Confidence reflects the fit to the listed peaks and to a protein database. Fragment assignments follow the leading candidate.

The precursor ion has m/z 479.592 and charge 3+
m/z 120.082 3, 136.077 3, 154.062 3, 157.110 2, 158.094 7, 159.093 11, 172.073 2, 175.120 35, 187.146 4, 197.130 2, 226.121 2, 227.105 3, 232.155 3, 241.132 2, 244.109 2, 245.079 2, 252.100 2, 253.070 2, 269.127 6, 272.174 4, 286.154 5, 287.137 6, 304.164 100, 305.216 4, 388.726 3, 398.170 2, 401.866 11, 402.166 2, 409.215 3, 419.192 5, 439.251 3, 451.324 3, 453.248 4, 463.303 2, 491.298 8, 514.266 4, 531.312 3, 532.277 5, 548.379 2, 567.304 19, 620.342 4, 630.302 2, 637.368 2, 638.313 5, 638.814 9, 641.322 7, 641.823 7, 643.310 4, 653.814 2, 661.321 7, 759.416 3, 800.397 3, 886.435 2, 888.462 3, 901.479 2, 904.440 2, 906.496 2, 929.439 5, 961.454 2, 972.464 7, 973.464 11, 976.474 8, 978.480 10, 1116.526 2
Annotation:
- y1 +R, 175.120
- y2 +E, 304.164
- y3 +D, 419.192
- y4 +I, 532.277
- y5 +E, 661.321
- y6 2+ +R, 409.215
- b1 +[TMTpro]-W, 491.298
- b2 +E, 620.342
- b3 2+ +R, 388.726
- b4 2+ +E, 453.248
- b6 2+ +ID, 567.304
- y1-H2O, 157.110
- y1-NH3, 158.094
- y2-H2O, 286.154
- y2-NH3, 287.137
- y3-NH3, 402.166
- y4-H2O, 514.266
- y5-H2O, 643.310
- y6-NH3, 800.397
- y7-NH3, 929.439
- b3-NH3, 759.416
- b4-NH3, 888.462
- a1, 463.303
- int(DE), 245.079
- Imm-W, 159.093
- tag ion, 305.216
Call: [TMTpro]-WEREIDER [99%]
Mods: a TMTpro tag on the N-terminus | Calculated mass: 1435.7380 Da | Bond coverage: 7 of 7 | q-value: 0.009 | Source protein: Splicing factor 3B subunit 1 (Sf3b1, Q99NB9) | Species: Mus musculus | Neutral mass: 1435.754 Da

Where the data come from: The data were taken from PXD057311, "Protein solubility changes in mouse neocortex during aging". Sample origin: Mus musculus. Enzyme used for proteolysis: trypsin. Instrument: Orbitrap Exploris 480; fragmentation: HCD.